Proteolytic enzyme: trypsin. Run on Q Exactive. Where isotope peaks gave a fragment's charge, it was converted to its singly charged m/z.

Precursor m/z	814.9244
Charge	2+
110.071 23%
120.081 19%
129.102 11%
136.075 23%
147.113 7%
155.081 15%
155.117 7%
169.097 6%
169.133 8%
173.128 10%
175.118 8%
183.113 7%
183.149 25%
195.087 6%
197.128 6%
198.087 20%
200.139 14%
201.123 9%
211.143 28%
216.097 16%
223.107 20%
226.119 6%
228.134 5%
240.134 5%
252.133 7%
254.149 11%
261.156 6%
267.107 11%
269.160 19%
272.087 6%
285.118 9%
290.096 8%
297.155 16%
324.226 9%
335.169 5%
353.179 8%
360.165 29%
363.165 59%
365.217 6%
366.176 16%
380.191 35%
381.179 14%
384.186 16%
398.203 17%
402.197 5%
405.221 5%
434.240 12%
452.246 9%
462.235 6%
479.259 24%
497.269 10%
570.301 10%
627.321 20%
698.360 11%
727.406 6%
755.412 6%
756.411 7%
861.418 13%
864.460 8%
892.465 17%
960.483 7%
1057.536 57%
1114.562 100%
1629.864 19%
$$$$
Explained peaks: y2 +GF = 223.107; y3 +H = 360.165; y5 +PI = 570.301; y6 +G = 627.321; y7 +A = 698.360; y8 +Y = 861.418; y9 +V = 960.483; y11 +PG = 1114.562; b3 +GGT = 216.097; b5 +VS = 402.197; b3-H2O = 198.087; b4-H2O = 297.155; b5-H2O = 384.186; b6-H2O = 497.269; int AGP = 226.119; int PGV = 254.149; int GPIH = 405.221; immonium H = 110.071; immonium F = 120.081; immonium Y = 136.075
Peptide: GGTVSIPGVYAGPIHGF
Confidence in the match: high, 98%
Competing matches: -
Mods: none
Elemental formula: C76H113N19O21
Calculated monoisotopic mass: 1627.8358 Da
Mass error: -1.0 ppm
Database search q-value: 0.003
Observed mass: 1627.834 Da
Termini: one end was not made by the enzyme
Order not fixed by the main ion series: G1-T3, V4-S5, P7-G8, P13-I14, G16-F17